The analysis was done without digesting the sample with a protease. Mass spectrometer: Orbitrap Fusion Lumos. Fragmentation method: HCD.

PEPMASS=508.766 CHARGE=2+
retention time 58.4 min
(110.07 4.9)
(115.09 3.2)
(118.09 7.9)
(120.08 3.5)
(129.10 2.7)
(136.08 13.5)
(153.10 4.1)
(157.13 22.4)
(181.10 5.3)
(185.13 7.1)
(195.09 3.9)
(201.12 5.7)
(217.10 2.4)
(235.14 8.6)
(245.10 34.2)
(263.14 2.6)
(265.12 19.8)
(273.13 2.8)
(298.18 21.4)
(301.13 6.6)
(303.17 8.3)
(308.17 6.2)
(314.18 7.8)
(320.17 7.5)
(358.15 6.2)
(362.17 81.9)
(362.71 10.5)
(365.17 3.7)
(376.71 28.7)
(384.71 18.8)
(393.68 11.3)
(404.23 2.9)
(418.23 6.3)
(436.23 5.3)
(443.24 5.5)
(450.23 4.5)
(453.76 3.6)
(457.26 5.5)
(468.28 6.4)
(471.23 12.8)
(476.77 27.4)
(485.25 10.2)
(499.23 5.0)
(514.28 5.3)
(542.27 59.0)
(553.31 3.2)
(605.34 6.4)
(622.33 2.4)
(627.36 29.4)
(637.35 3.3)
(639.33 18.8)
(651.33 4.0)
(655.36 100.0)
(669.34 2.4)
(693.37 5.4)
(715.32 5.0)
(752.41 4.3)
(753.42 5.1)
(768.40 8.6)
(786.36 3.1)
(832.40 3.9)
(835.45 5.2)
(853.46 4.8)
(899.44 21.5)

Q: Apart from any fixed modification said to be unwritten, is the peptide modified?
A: Reportable modification: yes; oxidation on M8.

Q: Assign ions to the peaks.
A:
ion	m/z
b6	655.36
y3	362.17
b5	542.27
int PM[Oxidation]	245.10
a6	627.36
b7^2	376.71
precursor-CH4SO^2	476.77
a2	157.13
b8	899.44
y3-CH4SO	298.18
y2	265.12
immonium Y	136.08
int IYHG	471.23
b4	485.25
y7-CH4SO	768.40
y1	118.09
b2	185.13
int YH	301.13
y6-CH4SO	605.34
y5-CH4SO	468.28
int HGI	308.17
int YHG	358.15
y2-CH4SO	201.12
a4	457.26
a5	514.28
b8-CH4SO	835.45
immonium H	110.07
b8^2	450.23
b7	752.41
y7	832.40
int HG	195.09
b6-H2O	637.35
int YH-CO	273.13
y6	669.34
int PM[Oxidation]-CO	217.10

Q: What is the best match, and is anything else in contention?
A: AIYHGIPM[Oxidation]V
Match confidence: confident

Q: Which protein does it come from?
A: UDP-glucuronosyltransferase 2B10 (UGT2B10, P36537), residues 382 to 390 (other genes whose proteins hold it: 6).

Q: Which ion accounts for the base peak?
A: For m/z 655.36, the assignment is b6: the first 6 residues (AIYHGI), charge 1+.

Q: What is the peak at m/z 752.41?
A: For m/z 752.41, the assignment is b7: the first 7 residues (AIYHGIP), charge 1+.